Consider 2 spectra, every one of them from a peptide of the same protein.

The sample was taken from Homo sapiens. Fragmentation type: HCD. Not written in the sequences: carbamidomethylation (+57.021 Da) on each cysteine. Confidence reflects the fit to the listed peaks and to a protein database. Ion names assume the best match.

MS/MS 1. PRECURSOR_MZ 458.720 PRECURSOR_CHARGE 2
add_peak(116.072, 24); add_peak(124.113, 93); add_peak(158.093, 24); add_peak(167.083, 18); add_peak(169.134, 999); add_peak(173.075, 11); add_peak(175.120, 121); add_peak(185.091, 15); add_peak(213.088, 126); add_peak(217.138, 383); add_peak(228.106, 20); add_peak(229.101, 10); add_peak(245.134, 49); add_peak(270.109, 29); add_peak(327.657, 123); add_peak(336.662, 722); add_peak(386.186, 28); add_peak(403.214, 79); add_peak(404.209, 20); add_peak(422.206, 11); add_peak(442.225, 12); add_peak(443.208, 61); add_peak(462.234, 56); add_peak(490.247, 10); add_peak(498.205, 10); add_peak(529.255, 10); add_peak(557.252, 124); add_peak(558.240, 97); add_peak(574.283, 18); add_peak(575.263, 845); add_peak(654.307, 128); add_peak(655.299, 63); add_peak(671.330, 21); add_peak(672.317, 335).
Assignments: 175.120 = y1, 403.214 = y3, 575.263 = y5, 672.317 = y6, 336.662 = y6 2+, 245.134 = b2, 158.093 = y1-NH3, 386.186 = y3-NH3, 442.225 = y4-H2O, 443.208 = y4-NH3, 558.240 = y5-NH3, 217.138 = a2, 185.091 = internal-PN(+0.98)-CO, 213.088 = internal-PN(+0.98), 229.101 = internal-MP, 270.109 = internal-PN(+0.98)G, 498.205 = internal-PN(+0.98)GPM
Likeliest peptide: LMPN(+0.98)GPMR - probable

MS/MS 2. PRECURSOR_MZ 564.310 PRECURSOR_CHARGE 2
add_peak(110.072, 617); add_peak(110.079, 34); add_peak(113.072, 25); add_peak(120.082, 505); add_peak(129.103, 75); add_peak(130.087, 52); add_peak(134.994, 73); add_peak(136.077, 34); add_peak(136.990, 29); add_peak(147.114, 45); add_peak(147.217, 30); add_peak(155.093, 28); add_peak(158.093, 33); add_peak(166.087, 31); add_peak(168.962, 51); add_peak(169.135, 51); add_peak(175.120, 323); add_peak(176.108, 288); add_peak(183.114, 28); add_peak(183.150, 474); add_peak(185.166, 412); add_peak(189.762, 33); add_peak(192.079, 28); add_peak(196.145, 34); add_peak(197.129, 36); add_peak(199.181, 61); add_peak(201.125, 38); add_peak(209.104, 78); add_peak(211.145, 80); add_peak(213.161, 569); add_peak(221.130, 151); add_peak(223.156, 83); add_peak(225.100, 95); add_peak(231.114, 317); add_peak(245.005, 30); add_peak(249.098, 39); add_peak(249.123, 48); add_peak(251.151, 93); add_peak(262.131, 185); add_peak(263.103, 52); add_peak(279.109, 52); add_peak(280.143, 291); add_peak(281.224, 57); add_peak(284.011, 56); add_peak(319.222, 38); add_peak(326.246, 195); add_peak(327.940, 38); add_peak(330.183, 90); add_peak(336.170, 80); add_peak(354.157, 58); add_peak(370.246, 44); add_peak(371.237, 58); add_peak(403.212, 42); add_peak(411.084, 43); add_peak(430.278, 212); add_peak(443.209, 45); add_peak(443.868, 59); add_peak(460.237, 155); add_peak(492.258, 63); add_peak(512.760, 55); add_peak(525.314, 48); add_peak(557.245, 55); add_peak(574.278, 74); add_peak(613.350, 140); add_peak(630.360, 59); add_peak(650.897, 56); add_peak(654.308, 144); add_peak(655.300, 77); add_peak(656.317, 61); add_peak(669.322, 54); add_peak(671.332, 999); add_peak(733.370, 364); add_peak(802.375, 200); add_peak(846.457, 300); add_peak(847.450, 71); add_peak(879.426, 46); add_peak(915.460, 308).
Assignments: 175.120 = y1, 403.212 = y3, 460.237 = y4, 574.278 = y5, 671.332 = y6, 336.170 = y6 2+, 802.375 = y7, 915.460 = y8, 213.161 = b2, 326.246 = b3, 158.093 = y1-NH3, 443.209 = y4-NH3, 654.308 = y6-NH3, 185.166 = a2
Likeliest peptide: VLLMPNGPMR - secure

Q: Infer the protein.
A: Proliferation-associated protein 2G4 (PA2G4, Q9UQ80).

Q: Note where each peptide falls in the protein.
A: VLLMPNGPMR (323-332), LMPNGPMR (325-332).

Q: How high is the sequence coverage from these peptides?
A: They cover 10 of 394 residues (3%).